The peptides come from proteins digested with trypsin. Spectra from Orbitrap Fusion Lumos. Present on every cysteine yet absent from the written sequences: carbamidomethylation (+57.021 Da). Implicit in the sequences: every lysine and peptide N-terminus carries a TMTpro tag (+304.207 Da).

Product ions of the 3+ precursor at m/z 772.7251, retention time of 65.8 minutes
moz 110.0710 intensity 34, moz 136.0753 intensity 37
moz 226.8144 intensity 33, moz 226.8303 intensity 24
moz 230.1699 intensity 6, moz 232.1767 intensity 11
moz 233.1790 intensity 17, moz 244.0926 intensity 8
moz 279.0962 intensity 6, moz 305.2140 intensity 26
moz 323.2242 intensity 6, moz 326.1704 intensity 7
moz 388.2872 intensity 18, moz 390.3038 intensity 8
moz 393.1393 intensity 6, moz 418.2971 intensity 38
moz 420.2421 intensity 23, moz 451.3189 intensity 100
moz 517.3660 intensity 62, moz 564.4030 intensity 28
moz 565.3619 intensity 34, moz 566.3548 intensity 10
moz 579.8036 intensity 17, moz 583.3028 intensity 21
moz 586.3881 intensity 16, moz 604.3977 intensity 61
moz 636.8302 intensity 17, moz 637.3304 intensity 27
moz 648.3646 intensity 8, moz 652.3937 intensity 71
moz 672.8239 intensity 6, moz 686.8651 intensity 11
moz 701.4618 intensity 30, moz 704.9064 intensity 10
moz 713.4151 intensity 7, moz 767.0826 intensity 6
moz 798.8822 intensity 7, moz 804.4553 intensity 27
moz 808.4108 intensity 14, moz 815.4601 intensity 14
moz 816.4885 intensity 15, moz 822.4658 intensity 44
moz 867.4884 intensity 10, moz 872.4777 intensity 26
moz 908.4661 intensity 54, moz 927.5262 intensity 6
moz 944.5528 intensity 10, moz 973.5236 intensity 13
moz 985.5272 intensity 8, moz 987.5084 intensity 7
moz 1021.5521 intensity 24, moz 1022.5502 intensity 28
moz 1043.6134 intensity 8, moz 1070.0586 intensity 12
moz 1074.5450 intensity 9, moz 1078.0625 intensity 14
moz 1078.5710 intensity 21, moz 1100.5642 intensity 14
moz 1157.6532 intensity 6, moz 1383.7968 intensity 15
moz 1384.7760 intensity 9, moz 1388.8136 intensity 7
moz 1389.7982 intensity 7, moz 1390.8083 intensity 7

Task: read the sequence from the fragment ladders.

The precursor ion at m/z 772.7251 carries charge 3+, so its neutral mass is 2315.153 Da.

y-ion series, C-terminus onward, starting at 19.018 (water plus a proton):
y1 451.3189: +432.3011 = K(+304.21)
y2 565.3619: +114.0430 = N
y3 652.3937: +87.0318 = S
y4 815.4601: +163.0664 = Y
y5 872.4777: +57.0176 = G
y6 973.5236: +101.0459 = T
From the end of the y ladder to the whole peptide (MH+): 1342.64 = a gap (residues unknown)

b series, N-terminal end first, starting from the mass of a proton (1.007):
b1 418.2971: +417.2898 = L/I with the terminal +304.21
b2 517.3660: +99.0689 = V
b3 604.3977: +87.0317 = S
b? 822.4658: +218.0681 = possibly A + M(+15.99), or M + S
b? 985.5272: +163.0614 = Y
b? 1100.5642: +115.0370 = D

From b 1100.5642, y 973.5236 and the neutral mass: 243.08 = possibly D + Q, or E + N

Partial sequence: LVS[gap 218.0681]YD[gap 243.08]TGYSNK. Mass does not tell L from I, so L stands for either.

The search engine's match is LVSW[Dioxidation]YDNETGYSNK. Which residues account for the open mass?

Gap 218.0681 -> W[Dioxidation] (218.069)
Gap 243.08 -> NE (243.086)
The whole peptide comes to 2315.157 Da, against 2315.153 measured.

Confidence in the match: 90%
Annotated peaks: 451.32 y1 +K | 565.36 y2 +N | 652.39 y3 +S | 815.46 y4 +Y | 872.48 y5 +G | 973.52 y6 +T | 418.30 b1 +L | 517.37 b2 +V | 604.40 b3 +S | 822.47 b4 +W[Dioxidation] | 985.53 b5 +Y | 1100.56 b6 +D | 586.39 b3-18 | 804.46 b4-18 | 390.30 a1 | 244.09 internal-NE | 279.10 internal-YD | 393.14 internal-YDN | 136.08 Y immonium | 305.21 whole tag